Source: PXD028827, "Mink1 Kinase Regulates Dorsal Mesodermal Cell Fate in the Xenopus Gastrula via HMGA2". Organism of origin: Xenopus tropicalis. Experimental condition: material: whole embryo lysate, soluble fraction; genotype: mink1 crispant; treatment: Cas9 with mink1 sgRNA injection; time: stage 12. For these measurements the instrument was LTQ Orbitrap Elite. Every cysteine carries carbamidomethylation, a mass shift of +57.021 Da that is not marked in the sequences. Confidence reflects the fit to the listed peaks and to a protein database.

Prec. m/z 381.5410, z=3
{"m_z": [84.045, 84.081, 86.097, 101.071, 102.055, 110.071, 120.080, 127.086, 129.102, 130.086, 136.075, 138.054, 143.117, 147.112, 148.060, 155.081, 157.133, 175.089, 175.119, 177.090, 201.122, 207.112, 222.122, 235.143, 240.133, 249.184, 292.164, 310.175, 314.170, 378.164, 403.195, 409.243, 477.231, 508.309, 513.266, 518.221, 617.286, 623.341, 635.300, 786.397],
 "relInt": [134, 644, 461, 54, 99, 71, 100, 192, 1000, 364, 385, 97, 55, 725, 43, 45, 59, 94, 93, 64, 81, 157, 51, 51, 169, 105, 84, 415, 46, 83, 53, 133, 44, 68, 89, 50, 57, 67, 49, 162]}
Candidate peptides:
  VQ[Deamidated]KYDVVYK (near certain)
PTMs: deamidation on Q2; Formula: C54H83N11O16; Theoretical neutral mass: 1141.6019 Da; Precursor mass error: -0.7 ppm; Observed mass: 1141.601 Da; Order not fixed by the main ion series: V1-K3
Annotated peaks:
- 147.112: y1
- 310.175: y2
- 409.243: y3
- 508.309: y4
- 623.341: y5
- 786.397: y6
- 635.300: b5
- 129.102: y1-H2O
- 130.086: y1-NH3
- 292.164: y2-H2O
- 513.266: y8-H2O(2+)
- 617.286: b5-H2O
- 201.122: a2
- 314.170: internal DVV
- 378.164: internal YDV
- 477.231: internal YDVV
- 84.081: immonium K-NH3
- 136.075: immonium Y